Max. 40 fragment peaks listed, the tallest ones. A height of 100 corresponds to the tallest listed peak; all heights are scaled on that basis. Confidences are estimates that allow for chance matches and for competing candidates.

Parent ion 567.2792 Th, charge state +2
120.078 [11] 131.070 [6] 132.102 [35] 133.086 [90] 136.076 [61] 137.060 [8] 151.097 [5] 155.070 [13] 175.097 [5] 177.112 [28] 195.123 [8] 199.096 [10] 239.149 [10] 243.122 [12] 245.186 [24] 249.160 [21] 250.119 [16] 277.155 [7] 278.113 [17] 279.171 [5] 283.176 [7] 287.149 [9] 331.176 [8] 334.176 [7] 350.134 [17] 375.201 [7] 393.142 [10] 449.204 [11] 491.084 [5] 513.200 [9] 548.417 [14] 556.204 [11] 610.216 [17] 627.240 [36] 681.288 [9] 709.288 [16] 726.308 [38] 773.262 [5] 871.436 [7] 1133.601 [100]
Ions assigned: y1 at 132.102 | y2 at 245.186 | b2 at 278.113 | b3 at 393.142 | b4 at 556.204 | b5 at 627.240 | b6 at 726.308 | b5-NH3 at 610.216 | b6-NH3 at 709.288 | a2 at 250.119 | internal YAV at 334.176 | internal DYA at 350.134 | internal DYAV at 449.204 | internal YDYA at 513.200 | imm. Y at 136.076
Candidates, best first:
1. NYDYAVYLL - 99%
Modified residues: none
Precursor mass error: -0.2 ppm
Share of listed intensity explained: 44%
Backbone bonds with an ion: 7 of 8
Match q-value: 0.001
From protein: Small ribosomal subunit protein mS35 (MRPS35, P82673)
Protein positions: 218-226
Protein's organism: Homo sapiens

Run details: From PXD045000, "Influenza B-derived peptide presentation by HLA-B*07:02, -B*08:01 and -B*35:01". Sample origin: Homo sapiens. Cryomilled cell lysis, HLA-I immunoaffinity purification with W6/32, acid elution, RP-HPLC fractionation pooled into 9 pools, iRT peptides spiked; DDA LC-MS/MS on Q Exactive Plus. Experimental condition: strain: C1R.B*07:02; material: B-lymphoblastoid cells; genotype: transfected with HLA-B*07:02; treatment: uninfected; extract: HLA class I peptides immunopurified with W6/32 antibody; fraction: pool 5. Digestion: none; peptides measured without protease treatment.